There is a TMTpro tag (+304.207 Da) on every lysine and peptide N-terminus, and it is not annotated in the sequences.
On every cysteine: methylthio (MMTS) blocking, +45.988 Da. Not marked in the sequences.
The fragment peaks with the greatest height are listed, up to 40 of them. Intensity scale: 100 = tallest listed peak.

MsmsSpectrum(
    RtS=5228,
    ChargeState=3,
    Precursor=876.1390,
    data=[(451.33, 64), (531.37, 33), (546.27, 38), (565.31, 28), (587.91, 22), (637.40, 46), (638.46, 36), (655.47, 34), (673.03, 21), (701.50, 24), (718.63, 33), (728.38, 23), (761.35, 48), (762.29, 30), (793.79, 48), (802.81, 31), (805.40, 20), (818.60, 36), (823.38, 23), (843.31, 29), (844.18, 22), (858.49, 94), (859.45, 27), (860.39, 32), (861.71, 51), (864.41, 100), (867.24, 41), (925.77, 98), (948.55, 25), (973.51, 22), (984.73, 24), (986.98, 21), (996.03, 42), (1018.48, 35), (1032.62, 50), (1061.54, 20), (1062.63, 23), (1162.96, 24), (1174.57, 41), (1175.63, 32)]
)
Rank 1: LISATDIQYSGSLLNSLNEQR [highly likely]
Formula: C107[13C]7H189N29[15N]2O39
Calculated monoisotopic mass: 2625.3934 Da
Mass error: +0.7 ppm
Matched intensity: 27%
Taxon: Homo sapiens
Precursor neutral mass: 2625.395 Da
Order not fixed by the main ion series: L1-I2, S3-D6, Q8-L13, N15-S16, N18-E19, Q20-R21
Labelled peaks: 531.37 (b2), 546.27 (y4), 718.63 (b11-H2O^2), 728.38 (y6-H2O), 805.40 (y14^2), 818.60 (b13-H2O^2), 843.31 (y7-NH3), 860.39 (y7), 861.71 (y15^2), 973.51 (y8), 984.73 (b16^2), 1018.48 (b7), 1162.96 (b19^2)

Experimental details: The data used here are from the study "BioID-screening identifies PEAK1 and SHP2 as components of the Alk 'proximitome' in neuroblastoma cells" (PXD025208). Taxonomy: Homo sapiens. Sample details: strain: neuroblastoma cell line expressing inducible ALK-BirA*; material: cells; extract: streptavidin pull-down of biotinylated proteins. Cleavage enzyme: trypsin. The spectra come from Orbitrap Fusion Lumos, and fragmentation was by CID. Expect fragment mass errors of up to 0.5 m/z.